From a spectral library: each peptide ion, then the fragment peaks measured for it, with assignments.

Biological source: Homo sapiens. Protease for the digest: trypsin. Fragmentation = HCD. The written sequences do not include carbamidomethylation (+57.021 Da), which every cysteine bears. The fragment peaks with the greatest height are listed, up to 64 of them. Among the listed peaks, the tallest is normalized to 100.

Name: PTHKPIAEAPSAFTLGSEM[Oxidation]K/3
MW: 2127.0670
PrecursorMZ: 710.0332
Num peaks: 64
110.072 33 immonium H
120.081 31 immonium F
129.103 75 y1-H2O
131.082 13 int(SA-CO)
147.113 35 y1
159.077 12 int(SA)
183.150 13
185.092 23 int(PS)
222.125 50
250.119 51
256.130 26 int(APS)
294.149 20 y2
337.023 23
351.205 21
365.146 100
408.738 12
437.743 30 b8^2+
452.180 32
459.267 23
464.261 35 b4
473.262 69 b9^2+
482.261 11 int(PIAEA)
503.249 21 y5-CH4SO
509.272 45
510.220 11 y4
556.308 20 b11-H2O^2+
560.294 11
565.307 21 b11^2+
567.244 70 y5
583.283 11 y11-H2O^2+
591.819 26 b12-H2O^2+
592.287 68 y11^2+
600.825 35 b12^2+
608.341 26
616.332 27 y6-CH4SO
674.362 11 b13^2+
680.325 46 y6
692.327 11 y13^2+
700.827 34
701.343 32
715.885 12 b14-H2O^2+
717.377 31 y7-CH4SO
781.375 76 y7
856.902 60
864.443 28 y8-CH4SO
874.477 28 b8
880.466 42
881.451 28
892.418 34
910.401 25
928.445 62 y8
935.478 12 y9-CH4SO
945.516 96 b9
967.483 29
999.478 26 y9
1022.517 27 y10-CH4SO
1054.516 49
1077.512 50
1086.523 45 y10
1119.571 30 y11-CH4SO
1169.554 13
1170.553 23
1178.561 47
1183.576 64 y11
Confidence in the match: very high

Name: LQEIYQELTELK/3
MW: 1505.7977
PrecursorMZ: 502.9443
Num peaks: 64
119.051 4
129.068 6
129.104 10 y1-H2O
130.088 5 y1-NH3
131.120 15
136.077 100 immonium Y
147.115 10 y1
181.099 7
197.131 9 int(LT-H2O)
208.099 4
213.089 8 int(TE-H2O)
215.142 17 int(LT)
225.126 15 b2-NH3
231.100 4 int(TE)
240.100 5 int(QE-H2O)
241.084 10
242.153 46 b2
243.136 10 int(EI)
249.163 5 int(IY-CO)
258.112 16 int(QE)
260.200 24 y2
277.157 4 int(IY)
292.133 12 int(YQ)
308.163 3
326.175 14
353.187 6 b3-H2O
354.170 11 b3-NH3
371.196 71 b3
371.232 3 y3-H2O
405.219 3 int(IYQ)
409.213 5
437.208 9
439.260 7
455.217 5
456.288 11 a4
467.257 4 b4-NH3
472.282 17 y4-H2O
484.283 32 b4
489.240 3
490.296 7 y4
500.277 9
517.237 4
534.262 10 int(QEIY)
538.258 5
566.254 9
568.303 4
585.368 37 y5-H2O
603.380 5 y5
619.350 6 a5
647.349 8 b5
648.345 4
696.400 14
714.412 38 y6-H2O
732.422 16 y6
807.430 7
824.459 4
825.445 33
842.475 7 y7-H2O
843.463 9 y7-NH3
860.476 5 y7
970.494 8
988.500 3
1005.524 8
1006.540 5
Confidence in the match: very high

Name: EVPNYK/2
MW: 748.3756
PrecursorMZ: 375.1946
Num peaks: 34
110.072 3
128.362 2
129.102 15 y1-H2O
130.086 6 y1-NH3
136.075 6 immonium Y
147.113 6 y1
154.051 3
157.084 3
182.341 3
183.113 96
189.088 3
201.124 50 a2
211.107 14 b2-H2O
212.103 14
213.993 3
217.080 3
243.112 3
261.140 5 y4^2+
278.980 4
287.008 17
288.007 8
289.005 19
310.177 21 y2
313.024 4
335.715 5
357.068 61
359.066 77
407.193 7 y3-NH3
407.385 4
424.219 18 y3
491.192 4
504.254 4
521.272 100 y4
705.546 4
Confidence in the match: very high

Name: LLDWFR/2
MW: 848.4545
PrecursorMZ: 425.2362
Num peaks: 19
120.081 3 immonium F
159.093 2 immonium W
175.120 10 y1
199.181 45 a2
227.176 9 b2
229.119 2 int(LD)
253.142 2
274.120 3 int(DW-CO)
302.114 4 int(DW)
305.162 8 y2-NH3
322.188 5 y2
342.203 2 b3
474.223 2
491.242 2 y3-NH3
508.268 42 y3
605.290 1 y4-H2O
606.270 4 y4-NH3
623.296 100 y4
736.380 41 y5
Confidence in the match: very high